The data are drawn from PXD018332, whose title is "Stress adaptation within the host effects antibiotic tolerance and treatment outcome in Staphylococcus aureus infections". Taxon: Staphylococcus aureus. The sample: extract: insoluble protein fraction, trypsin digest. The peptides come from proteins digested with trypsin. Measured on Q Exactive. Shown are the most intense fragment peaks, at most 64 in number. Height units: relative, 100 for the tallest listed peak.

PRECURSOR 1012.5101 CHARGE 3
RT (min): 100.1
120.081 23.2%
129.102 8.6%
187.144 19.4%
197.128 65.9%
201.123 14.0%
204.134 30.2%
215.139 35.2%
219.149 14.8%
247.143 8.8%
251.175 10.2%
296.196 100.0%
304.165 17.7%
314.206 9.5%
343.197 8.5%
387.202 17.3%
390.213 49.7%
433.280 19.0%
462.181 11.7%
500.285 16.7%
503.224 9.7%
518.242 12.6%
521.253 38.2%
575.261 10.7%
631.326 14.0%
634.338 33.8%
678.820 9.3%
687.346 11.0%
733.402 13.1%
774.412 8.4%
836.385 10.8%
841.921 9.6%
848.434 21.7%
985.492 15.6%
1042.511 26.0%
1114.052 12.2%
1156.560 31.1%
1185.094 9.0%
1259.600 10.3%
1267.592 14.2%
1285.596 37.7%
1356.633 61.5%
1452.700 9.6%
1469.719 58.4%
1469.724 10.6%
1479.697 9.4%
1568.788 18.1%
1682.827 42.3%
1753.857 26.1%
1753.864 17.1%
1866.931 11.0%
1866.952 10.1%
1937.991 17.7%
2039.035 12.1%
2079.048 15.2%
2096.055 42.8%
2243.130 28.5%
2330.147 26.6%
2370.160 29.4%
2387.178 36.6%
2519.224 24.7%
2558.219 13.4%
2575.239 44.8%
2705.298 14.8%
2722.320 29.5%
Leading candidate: ITVFGMGSFGTALANVLAENGHDVLMWGK
Confidence: 99%
PTMs: none | Calculated mass: 3034.5045 Da | Mass error: +1.3 ppm | Explained intensity: 83% | Cleavages seen: 25 of 28 | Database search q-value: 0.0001 | Species: Staphylococcus aureus | Order not fixed by the main ion series: I1-T2, G5-M6, G28-K29
Peak annotations:
ion	m/z
F immonium	120.081
y_1-H2O	129.102
a_2	187.144
b_2-H2O	197.128
internal-TV	201.123
y_2	204.134
b_2	215.139
internal-VF-CO	219.149
internal-VF	247.143
b_3-H2O	296.196
internal-VFG	304.165
b_3	314.206
internal-GTAL	343.197
y_3	390.213
b_5-H2O	500.285
y_4	521.253
b_6-H2O	631.326
y_5	634.338
y_12²⁺	678.820
y_6	733.402
y_15²⁺	841.921
y_7	848.434
y_8	985.492
y_9	1042.511
y_10	1156.560
y_23-H2O²⁺	1185.094
y_11-H2O	1267.592
y_11	1285.596
y_12	1356.633
y_13-NH3	1452.700
y_13	1469.719
y_14	1568.788
y_15	1682.827
y_16	1753.864
y_17	1866.952
y_18	1937.991
y_19	2039.035
y_20	2096.055
y_21	2243.130
y_22	2330.147
y_23-NH3	2370.160
y_23	2387.178
y_25-NH3	2558.219
y_25	2575.239
y_26-NH3	2705.298
y_26	2722.320